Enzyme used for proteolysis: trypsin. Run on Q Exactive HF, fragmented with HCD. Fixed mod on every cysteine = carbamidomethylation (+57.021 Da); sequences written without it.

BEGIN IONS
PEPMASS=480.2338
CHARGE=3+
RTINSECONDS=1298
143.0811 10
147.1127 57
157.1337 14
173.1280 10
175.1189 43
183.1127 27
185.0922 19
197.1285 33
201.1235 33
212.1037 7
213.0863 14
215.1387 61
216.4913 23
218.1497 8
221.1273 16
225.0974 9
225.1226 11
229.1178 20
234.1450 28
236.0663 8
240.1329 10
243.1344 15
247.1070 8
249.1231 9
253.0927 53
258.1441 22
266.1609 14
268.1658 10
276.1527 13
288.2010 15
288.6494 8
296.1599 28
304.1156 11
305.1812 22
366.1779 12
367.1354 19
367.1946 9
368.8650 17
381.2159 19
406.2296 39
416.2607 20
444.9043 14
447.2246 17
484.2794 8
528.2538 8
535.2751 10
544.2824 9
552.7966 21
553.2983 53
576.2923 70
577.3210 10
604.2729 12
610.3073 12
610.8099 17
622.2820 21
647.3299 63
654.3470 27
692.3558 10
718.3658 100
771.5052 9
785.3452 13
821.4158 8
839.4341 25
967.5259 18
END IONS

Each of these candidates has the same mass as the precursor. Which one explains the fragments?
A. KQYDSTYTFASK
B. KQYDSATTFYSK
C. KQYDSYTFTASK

The answer is C, KQYDSYTFTASK. b and y ions matched in the spectrum: 5 for A, 4 for B and 8 for C.

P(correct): 99%
Ions assigned: [(147.1127, "y1 +K"), (234.1450, "y2 +S"), (305.1812, "y3 +A"), (406.2296, "y4 +T"), (553.2983, "y5 +F"), (654.3470, "y6 +T"), (622.2820, "b5"), (785.3452, "b6 +Y"), (240.1329, "b2-NH3"), (604.2729, "b5-H2O")]